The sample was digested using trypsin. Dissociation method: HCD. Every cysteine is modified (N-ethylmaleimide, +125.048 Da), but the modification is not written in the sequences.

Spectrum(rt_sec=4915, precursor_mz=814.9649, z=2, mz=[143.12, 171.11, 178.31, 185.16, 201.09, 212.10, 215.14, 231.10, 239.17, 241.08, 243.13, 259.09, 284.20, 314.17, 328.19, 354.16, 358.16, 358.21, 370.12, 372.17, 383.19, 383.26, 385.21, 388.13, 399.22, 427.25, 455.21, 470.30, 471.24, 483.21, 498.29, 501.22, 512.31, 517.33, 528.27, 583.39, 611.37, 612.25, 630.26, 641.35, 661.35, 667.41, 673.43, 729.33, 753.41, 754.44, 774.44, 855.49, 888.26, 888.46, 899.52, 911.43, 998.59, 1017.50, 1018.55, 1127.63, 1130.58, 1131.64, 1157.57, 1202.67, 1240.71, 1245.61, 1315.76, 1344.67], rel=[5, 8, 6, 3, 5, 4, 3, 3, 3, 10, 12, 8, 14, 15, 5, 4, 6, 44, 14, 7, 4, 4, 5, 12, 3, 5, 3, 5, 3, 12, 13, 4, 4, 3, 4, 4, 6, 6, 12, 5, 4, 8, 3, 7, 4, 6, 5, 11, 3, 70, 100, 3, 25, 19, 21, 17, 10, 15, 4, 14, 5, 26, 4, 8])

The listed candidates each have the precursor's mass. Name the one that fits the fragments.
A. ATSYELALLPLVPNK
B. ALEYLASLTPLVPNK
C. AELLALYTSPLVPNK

(C)

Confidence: 99%
Peak assignments: 358.21 = y3; 1018.55 = y9; 314.17 = b3; 1131.64 = y10; 1202.67 = y11; 498.29 = b5; 855.49 = y8; 667.41 = y6; 611.37 = b6; 754.44 = y7; 201.09 = b2; 774.44 = b7; 470.30 = a5; 427.25 = b4; 1315.76 = y12
Further peaks fit a co-eluting peptide: AVLVDLEPGTMDVIR, charge 2, m/z 814.44; its peaks: 171.11 = b2; 284.20 = b3; 383.26 = b4; 888.46 = y8; 1017.50 = y9; 1130.58 = y10; 1245.61 = y11; 1344.67 = y12